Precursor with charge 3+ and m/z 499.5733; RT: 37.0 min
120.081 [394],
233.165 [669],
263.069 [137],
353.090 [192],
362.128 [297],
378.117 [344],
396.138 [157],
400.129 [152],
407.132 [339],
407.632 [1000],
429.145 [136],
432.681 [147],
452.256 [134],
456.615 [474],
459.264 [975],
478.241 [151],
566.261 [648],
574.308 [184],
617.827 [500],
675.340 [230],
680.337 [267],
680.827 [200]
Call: M[Oxidation]DSPFLELWQSK
Probability correct: 90%
Other contenders: none found
PTMs: oxidation on M1
Elemental formula: C68H101N15O21S
Calculated mass: 1495.7017 Da
Error: -2.4 ppm
Intensity explained: 24%
Bonds covered: 4 of 11
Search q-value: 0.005
Source protein: Mechanosensitive cation channel TMEM63A (TMEM63A, O94886)
Residues: 2-13
Peak identities: 617.827 [y10++] | 120.081 [immonium F] | 675.340 [y11++] | 574.308 [y9++] | 478.241 [precursor-CH4SO+++] | 263.069 [b2+] | 429.145 [b4-H2O+] | 452.256 [y7++]

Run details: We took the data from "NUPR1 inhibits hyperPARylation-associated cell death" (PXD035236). Organism(s): Homo sapiens. Conditions of this sample: strain: MiaPaCa-2; material: cell lysate immunoprecipitate; treatment: control (complete DMEM); time: 24 h; extract: anti-GFP immunoprecipitation (GFP-Trap). The proteins underwent trypsin digestion. Mass spectrometer: Q Exactive Plus. Fragmentation method: HCD.